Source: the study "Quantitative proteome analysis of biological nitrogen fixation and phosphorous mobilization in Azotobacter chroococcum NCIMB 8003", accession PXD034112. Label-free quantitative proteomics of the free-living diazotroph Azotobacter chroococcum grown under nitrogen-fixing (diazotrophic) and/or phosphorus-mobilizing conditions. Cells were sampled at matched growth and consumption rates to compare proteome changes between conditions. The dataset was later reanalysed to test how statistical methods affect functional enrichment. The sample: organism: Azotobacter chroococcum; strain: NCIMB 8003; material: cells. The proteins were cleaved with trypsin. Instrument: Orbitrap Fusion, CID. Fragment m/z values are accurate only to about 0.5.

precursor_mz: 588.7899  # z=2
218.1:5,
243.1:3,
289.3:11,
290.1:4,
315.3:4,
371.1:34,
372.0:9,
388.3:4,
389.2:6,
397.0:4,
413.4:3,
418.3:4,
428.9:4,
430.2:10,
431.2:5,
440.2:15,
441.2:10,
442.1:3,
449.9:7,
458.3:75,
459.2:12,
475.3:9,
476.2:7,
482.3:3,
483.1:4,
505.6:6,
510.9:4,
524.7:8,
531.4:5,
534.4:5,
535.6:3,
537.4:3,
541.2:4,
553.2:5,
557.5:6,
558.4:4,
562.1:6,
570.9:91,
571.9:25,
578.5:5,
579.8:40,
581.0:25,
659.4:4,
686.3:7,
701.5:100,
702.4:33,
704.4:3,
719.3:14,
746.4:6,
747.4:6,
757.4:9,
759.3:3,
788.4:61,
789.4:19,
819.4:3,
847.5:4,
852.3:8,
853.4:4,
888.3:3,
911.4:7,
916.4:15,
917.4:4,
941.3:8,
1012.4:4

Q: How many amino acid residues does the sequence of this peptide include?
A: Peptide length = 11 residues.

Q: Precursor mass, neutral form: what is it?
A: Neutral mass: 1175.565 Da; formula: (m/z − 1.00728) × 2.

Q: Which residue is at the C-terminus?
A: Lysine, i.e. K.

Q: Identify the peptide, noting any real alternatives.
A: EMQSPESVAAK (99%)

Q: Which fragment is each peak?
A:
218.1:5 y2,
243.1:3 b2-18,
289.3:11 y3,
290.1:4 none,
315.3:4 none,
371.1:34 b3-18,
372.0:9 none,
388.3:4 y4,
389.2:6 b3,
397.0:4 none,
413.4:3 none,
418.3:4 none,
428.9:4 none,
430.2:10 none,
431.2:5 none,
440.2:15 none,
441.2:10 none,
442.1:3 none,
449.9:7 none,
458.3:75 b4-18,
459.2:12 none,
475.3:9 y5,
476.2:7 none,
482.3:3 none,
483.1:4 none,
505.6:6 none,
510.9:4 none,
524.7:8 none,
531.4:5 none,
534.4:5 none,
535.6:3 none,
537.4:3 none,
541.2:4 none,
553.2:5 none,
557.5:6 none,
558.4:4 none,
562.1:6 none,
570.9:91 none,
571.9:25 none,
578.5:5 none,
579.8:40 precursor-18^2,
581.0:25 none,
659.4:4 none,
686.3:7 none,
701.5:100 y7,
702.4:33 none,
704.4:3 none,
719.3:14 none,
746.4:6 none,
747.4:6 none,
757.4:9 none,
759.3:3 none,
788.4:61 y8,
789.4:19 none,
819.4:3 none,
847.5:4 none,
852.3:8 none,
853.4:4 none,
888.3:3 b8,
911.4:7 none,
916.4:15 y9,
917.4:4 y9 isotope,
941.3:8 none,
1012.4:4 b10-18